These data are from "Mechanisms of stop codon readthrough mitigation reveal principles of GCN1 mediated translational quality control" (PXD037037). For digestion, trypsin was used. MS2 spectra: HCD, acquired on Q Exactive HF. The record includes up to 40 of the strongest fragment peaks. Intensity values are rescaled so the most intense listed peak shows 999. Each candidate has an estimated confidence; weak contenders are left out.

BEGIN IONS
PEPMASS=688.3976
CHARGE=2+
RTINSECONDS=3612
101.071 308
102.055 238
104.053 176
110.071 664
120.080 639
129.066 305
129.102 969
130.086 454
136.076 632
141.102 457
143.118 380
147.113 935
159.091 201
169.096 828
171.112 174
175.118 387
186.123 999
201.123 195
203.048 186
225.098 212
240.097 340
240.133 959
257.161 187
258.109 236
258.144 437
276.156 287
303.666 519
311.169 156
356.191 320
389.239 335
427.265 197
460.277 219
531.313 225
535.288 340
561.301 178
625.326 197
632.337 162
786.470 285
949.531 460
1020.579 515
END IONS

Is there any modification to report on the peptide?
The answer is yes: carbamidomethylation on K3.

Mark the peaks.
147.113,y1 +K
276.156,y2 +E
389.239,y3 +L
460.277,y4 +A
531.313,y5 +A
786.470,y8 +AAL
949.531,y9 +Y
1020.579,y10 +A
171.112,b2 +VA
427.265,b4 +K(cam)A
129.102,y1-H2O
130.086,y1-NH3
258.144,y2-H2O
143.118,a2
102.055,E immonium
136.076,Y immonium

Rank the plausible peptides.
VAK(cam)AYAALAALEK (confidence 0.90)

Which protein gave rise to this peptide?
Interleukin enhancer-binding factor 3 (ILF3, Q12906, Homo sapiens), residues 575 to 587.

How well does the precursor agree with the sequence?
Theoretical m/z 688.4008; mass error -4.7 ppm.